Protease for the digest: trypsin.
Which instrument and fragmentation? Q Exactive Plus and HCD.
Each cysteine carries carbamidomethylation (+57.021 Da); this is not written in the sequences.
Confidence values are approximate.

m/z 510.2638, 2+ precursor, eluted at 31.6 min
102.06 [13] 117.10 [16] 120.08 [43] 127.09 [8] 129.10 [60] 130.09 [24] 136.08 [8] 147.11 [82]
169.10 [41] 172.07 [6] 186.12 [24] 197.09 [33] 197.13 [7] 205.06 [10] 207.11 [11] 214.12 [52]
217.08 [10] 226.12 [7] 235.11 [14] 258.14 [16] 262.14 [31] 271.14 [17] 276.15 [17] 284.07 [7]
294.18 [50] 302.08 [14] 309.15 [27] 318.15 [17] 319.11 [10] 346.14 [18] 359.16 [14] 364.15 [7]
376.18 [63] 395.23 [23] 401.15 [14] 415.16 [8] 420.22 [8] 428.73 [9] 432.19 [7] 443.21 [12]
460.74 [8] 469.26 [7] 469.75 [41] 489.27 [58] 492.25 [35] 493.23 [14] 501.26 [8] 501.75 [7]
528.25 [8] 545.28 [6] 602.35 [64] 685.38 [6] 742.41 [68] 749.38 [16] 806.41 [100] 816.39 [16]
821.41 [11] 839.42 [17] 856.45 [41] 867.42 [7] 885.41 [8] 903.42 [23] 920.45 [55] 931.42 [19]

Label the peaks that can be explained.
- 147.11: y1
- 262.14: y2
- 376.18: y3
- 489.27: y4
- 602.35: y5
- 749.38: y6
- 806.41: y7
- 920.45: y8
- 214.12: b2
- 271.14: b3
- 129.10: y1-H2O
- 130.09: y1-NH3
- 359.16: y3-NH3
- 742.41: y7-CH4SO
- 856.45: y8-CH4SO
- 903.42: y8-NH3
- 197.09: b2-NH3
- 401.15: b4-NH3
- 186.12: a2
- 501.26: precursor-H2O++
- 501.75: precursor-NH3++
- 172.07: internal NG
- 205.06: internal GM(ox)
- 318.15: internal GM(ox)L
- 319.11: internal NGM(ox)
- 432.19: internal NGM(ox)L

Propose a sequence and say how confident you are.
VNGM(ox)LLNDK
P(correct): 0.99

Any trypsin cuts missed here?
No, none.

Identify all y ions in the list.
y1, y2, y3, y4, y5, y6, y7 and y8.